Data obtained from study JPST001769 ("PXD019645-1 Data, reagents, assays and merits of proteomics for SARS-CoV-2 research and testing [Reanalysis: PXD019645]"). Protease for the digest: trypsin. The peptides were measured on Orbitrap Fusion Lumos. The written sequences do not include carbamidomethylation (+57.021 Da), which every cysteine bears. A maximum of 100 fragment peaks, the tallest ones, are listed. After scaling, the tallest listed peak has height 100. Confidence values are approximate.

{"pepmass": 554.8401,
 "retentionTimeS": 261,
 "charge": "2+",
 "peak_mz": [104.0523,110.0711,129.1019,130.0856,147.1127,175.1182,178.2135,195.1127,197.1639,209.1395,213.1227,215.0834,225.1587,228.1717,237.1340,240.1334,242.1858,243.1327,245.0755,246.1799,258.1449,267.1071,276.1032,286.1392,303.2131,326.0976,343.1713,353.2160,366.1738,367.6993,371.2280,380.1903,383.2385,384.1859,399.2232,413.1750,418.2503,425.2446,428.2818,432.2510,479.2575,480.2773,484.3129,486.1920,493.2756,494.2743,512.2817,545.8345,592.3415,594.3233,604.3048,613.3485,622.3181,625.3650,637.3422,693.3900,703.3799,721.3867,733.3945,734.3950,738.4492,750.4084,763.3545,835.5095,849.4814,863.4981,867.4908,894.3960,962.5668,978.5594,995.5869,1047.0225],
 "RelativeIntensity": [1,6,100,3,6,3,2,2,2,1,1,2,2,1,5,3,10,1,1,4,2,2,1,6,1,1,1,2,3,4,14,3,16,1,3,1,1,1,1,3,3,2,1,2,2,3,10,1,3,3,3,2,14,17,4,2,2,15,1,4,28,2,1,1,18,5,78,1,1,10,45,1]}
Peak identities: 147.1127 = y(1) +K, 246.1799 = y(2) +V, 383.2385 = y(3) +H, 512.2817 = y(4) +E, 625.3650 = y(5) +I, 738.4492 = y(6) +I, 867.4908 = y(7) +E, 995.5869 = y(8) +K, 242.1858 = b(2) +IK, 371.2280 = b(3) +E, 484.3129 = b(4) +I, 863.4981 = b(7) +IEH, 432.2510 = b(7)++, 962.5668 = b(8) +V, 129.1019 = y(1)-H2O, 130.0856 = y(1)-NH3, 228.1717 = y(2)-H2O, 494.2743 = y(4)-H2O, 849.4814 = y(7)-H2O, 425.2446 = y(7)-H2O++, 978.5594 = y(8)-NH3, 225.1587 = b(2)-NH3, 353.2160 = b(3)-H2O, 545.8345 = parent-H2O++, 209.1395 = internal HV-CO, 237.1340 = internal HV, 240.1334 = internal KE-H2O, 243.1327 = internal EI, 258.1449 = internal KE, 267.1071 = internal EH, 366.1738 = internal EHV, 380.1903 = internal IEH, 479.2575 = internal IEHV, 493.2756 = internal IIEH, 110.0711 = immonium H
Candidate peptides:
1. IKEIIEHVK (high, 99%)
Elemental formula: C51H89N13O14; Theoretical neutral mass: 1107.6652 Da; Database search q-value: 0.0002; Neutral mass: 1107.666 Da; Order taken from the database: none